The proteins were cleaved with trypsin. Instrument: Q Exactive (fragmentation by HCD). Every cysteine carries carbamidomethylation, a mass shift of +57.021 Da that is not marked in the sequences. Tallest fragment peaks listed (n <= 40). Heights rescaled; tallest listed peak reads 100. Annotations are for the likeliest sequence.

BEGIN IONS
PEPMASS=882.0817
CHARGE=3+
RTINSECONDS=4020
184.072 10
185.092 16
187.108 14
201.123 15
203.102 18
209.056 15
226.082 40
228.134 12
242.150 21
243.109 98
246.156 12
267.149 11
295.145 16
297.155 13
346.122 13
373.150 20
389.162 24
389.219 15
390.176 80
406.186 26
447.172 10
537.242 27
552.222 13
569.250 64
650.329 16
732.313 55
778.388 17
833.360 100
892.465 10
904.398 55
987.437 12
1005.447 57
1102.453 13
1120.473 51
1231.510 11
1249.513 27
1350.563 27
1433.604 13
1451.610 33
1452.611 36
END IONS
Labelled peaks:
m/z 246.16: y2
m/z 406.19: y3
m/z 569.25: y4
m/z 732.31: y5
m/z 833.36: y6
m/z 904.40: y7
m/z 1005.45: y8
m/z 1120.47: y9
m/z 243.11: b2
m/z 390.18: b3
m/z 537.24: b4
m/z 650.33: b5
m/z 389.16: y3-NH3
m/z 552.22: y4-NH3
m/z 987.44: y8-H2O
m/z 1102.45: y9-H2O
m/z 226.08: b2-NH3
m/z 373.15: b3-NH3
m/z 201.12: internal-SL
m/z 267.15: internal-FF-CO
m/z 295.15: internal-FF
Match: NQFFLEMNSLTAKDTATYYCAR
Match confidence: fairly high
Alternatives: DQFFLQLNSVTTEDTATYYCAR with an M+1 precursor, very low
Modifications: only the fixed ones
Calculated monoisotopic mass: 2643.2098 Da
Cleavages seen: 12 of 21
Observed mass: 2643.223 Da
Order not shown by the fragments: N1-Q2, E6-K13, A21-R22